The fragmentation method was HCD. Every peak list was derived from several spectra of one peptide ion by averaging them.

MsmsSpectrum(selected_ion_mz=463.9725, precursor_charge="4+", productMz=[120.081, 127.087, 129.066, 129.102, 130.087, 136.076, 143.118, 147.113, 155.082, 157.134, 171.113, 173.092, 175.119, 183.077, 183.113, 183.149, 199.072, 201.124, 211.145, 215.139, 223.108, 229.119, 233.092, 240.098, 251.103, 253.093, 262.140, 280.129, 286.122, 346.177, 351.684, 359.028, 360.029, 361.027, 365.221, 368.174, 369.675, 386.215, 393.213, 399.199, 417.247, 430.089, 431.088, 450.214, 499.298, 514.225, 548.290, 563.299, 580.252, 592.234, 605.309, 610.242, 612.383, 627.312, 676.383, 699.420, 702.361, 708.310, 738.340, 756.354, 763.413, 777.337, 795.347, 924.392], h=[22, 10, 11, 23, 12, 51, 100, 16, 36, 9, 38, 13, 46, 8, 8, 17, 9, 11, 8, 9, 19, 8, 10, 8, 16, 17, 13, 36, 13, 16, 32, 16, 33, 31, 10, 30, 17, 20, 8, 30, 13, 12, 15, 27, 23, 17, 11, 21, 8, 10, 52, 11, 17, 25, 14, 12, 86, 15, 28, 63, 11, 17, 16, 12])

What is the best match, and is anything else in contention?
* MVHPDQSEQVPGMIER | 99%

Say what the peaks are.
y6	702.361
y5	605.309
y1	175.119
y6^2+	351.684
b3	368.174
b7-18	777.337
b7	795.347
b6	708.310
y3	417.247
internal-PGM	286.122
b8	924.392
y4	548.290
b5	580.252

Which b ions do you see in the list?
b3, b5, b6, b7 and b8.

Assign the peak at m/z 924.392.
The ion b8 gives the peak at m/z 924.392; it corresponds to the first 8 residues (MVHPDQSE), charge 1+.

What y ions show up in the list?
y1, y3, y4, y5 and y6.

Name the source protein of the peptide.
Small ribosomal subunit protein bS6 (rpsF, P02358), residues 9 to 24.